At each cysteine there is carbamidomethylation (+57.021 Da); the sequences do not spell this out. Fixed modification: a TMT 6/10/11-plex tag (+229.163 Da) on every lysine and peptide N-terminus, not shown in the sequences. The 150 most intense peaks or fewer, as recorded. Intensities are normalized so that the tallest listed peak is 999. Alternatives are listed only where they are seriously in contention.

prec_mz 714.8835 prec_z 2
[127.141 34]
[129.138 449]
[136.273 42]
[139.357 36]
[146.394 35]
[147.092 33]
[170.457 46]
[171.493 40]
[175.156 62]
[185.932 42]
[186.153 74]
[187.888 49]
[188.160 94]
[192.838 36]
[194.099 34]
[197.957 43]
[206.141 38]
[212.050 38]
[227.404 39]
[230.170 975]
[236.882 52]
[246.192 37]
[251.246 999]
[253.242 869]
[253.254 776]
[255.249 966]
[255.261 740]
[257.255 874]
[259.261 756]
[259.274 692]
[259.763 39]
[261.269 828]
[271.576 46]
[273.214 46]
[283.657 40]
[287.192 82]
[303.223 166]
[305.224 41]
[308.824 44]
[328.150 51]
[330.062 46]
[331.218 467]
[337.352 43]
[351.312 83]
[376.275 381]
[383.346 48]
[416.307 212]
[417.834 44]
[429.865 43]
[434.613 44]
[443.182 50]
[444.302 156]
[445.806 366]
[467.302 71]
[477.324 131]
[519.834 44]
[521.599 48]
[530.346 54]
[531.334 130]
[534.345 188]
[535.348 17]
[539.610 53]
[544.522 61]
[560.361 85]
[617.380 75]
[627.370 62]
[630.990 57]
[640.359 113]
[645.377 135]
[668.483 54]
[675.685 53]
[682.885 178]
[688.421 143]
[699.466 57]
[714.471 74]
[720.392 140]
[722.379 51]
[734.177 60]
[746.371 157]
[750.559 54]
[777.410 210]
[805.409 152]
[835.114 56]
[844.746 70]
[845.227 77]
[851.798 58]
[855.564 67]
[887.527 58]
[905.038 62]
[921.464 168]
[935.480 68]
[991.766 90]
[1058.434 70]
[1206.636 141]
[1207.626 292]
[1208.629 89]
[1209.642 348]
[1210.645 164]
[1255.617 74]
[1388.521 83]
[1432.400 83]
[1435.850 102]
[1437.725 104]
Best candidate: TISNCM(+15.99)TK [probable]
Modified residues: oxidation on M6
Molecular formula: C53[13C]8H107N13[15N]2O19S2
Theoretical neutral mass: 1427.7518 Da
Mass error: +0.4 ppm
Stretches of unproven order: none
Peaks accounted for: 376.275 (y1 +K) | 477.324 (y2 +T) | 331.218 (b1 +T) | 444.302 (b2 +I) | 531.334 (b3 +S) | 645.377 (b4 +N) | 805.409 (b5 +C) | 560.361 (y3-CH4SO) | 720.392 (y4-CH4SO) | 921.464 (y6-CH4SO) | 627.370 (b4-H2O) | 303.223 (a1) | 416.307 (a2) | 617.380 (a4) | 777.410 (a5) | 682.885 (parent-CH4SO 2+) | 230.170 (tag ion) | 129.138 (reporter ion)

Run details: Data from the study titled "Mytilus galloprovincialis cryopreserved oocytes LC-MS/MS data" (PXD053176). Source species: Mytilus galloprovincialis. The sample: material: oocytes; multiplexed conditions: seawater control, DMSO 1.5 M, ethylene glycol 1.5 M, each cryoprotectant with flash freezing or monitored slow freezing; fraction: 6. The proteins had been digested by trypsin. The instrument was LTQ Orbitrap Elite.